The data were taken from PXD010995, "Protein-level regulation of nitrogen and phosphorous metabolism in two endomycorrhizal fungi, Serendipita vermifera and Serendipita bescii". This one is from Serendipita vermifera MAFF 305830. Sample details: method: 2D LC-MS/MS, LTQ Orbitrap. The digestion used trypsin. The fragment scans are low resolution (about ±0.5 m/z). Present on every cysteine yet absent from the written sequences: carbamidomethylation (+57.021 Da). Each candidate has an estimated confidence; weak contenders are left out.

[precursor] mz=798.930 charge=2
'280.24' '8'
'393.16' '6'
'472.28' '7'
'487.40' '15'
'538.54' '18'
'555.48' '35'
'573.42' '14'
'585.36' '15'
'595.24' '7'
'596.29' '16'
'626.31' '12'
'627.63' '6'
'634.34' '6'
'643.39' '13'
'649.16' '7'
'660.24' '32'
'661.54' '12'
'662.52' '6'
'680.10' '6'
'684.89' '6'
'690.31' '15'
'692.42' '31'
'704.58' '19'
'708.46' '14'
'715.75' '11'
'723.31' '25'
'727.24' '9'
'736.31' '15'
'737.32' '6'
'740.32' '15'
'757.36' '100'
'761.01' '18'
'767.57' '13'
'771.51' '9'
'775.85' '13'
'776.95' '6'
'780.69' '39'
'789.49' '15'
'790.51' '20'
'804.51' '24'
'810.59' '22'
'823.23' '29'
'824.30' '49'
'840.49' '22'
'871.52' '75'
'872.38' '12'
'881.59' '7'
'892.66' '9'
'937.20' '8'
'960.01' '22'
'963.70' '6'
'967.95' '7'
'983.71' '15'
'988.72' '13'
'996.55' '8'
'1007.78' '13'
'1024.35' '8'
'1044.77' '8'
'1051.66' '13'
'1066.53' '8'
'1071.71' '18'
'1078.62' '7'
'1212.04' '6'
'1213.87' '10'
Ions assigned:
- y_5, 573.42
- y_6, 660.24
- y_7, 757.36
- y_8, 871.52
- b_8, 840.49
- y_7-NH3, 740.32
- b_6-H2O, 595.24
- b_7-H2O, 708.46
- a_5, 472.28
- a_6, 585.36
- a_10, 996.55
- y_8 iso1, 872.38
Top hit: TLAVDLLNPSPEAEK
Confidence: probable
Calculated mass: 1595.8407 Da
Cleavages seen: 4 of 14
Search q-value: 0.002
Protein: 40S ribosomal protein S27 (M408DRAFT_18707, A0A0C3AK12)
Precursor neutral mass: 1595.845 Da
Residues whose order the peaks leave open: T1-L7, P11-K15